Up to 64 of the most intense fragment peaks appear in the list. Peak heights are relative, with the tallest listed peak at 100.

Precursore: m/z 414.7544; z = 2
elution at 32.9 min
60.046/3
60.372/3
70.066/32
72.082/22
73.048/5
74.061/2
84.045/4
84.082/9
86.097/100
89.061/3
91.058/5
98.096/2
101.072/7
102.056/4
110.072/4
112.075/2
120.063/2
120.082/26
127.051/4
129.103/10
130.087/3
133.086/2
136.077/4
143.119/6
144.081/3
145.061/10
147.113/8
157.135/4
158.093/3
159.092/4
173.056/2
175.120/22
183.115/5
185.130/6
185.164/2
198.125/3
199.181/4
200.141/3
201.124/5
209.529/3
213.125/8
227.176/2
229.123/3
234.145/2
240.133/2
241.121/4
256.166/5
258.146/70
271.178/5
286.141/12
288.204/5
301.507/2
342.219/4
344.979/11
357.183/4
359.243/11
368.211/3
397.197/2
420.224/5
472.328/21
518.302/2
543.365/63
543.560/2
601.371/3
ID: (cam)-DLALAIR
Est. probability: 0.80
Other possibilities: D(cam)LALAIR (0.05); none of these (0.15)
Source protein: Macrophage-capping protein (CAPG, P40121)
Protein positions: 192-198
Observed mass: 827.494 Da
Annotated peaks, taking the likeliest candidate:
L/I immonium	86.097
a1	145.061
internal-LA-CO	157.135
y1-NH3	158.093
b1	173.056
y1	175.120
internal-LA	185.130
internal-ALA	256.166
a2	258.146
y2-NH3	271.178
b2	286.141
y2	288.204
y3-NH3	342.219
b3	357.183
y3	359.243
y4	472.328
y5	543.365

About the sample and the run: Biological source: Homo sapiens. Sample details: material: kidney biopsy, formalin-fixed paraffin-embedded; clinical group: focal segmental glomerulosclerosis (children). For digestion, trypsin was used. Acquisition details: instrument Q Exactive HF, fragmentation HCD.